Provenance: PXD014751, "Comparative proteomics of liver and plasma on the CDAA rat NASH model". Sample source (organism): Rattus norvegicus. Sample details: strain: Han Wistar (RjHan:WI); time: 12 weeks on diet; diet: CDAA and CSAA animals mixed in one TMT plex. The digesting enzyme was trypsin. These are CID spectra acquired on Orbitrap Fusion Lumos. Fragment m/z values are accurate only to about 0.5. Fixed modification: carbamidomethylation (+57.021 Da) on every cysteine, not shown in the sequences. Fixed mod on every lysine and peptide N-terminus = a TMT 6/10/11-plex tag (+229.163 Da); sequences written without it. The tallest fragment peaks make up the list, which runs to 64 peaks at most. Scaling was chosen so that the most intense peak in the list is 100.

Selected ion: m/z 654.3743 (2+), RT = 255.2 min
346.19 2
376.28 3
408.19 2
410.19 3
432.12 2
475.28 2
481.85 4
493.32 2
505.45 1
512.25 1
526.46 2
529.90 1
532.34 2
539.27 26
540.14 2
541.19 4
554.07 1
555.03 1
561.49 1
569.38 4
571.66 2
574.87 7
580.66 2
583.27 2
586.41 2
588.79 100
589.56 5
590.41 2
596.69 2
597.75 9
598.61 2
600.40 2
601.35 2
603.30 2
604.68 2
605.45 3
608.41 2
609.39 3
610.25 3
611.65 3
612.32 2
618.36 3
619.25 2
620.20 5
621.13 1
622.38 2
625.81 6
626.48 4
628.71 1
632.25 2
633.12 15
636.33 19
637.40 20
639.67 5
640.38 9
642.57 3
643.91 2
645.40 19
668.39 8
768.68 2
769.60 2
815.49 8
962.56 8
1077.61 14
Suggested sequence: DLPIFFDVL 85%
PTMs: only the fixed ones | Theoretical neutral mass: 1306.7376 Da | Precursor error: -2.7 ppm | Intensity explained: 18% | Backbone bonds with an ion: 4 of 8 | Stretches of unproven order: D1-I4, V8-L9
Ions assigned: y4 493.32, y5 640.38, precursor-18^2+ 645.40, b4 668.39, b5 815.49, b6 962.56, b7 1077.61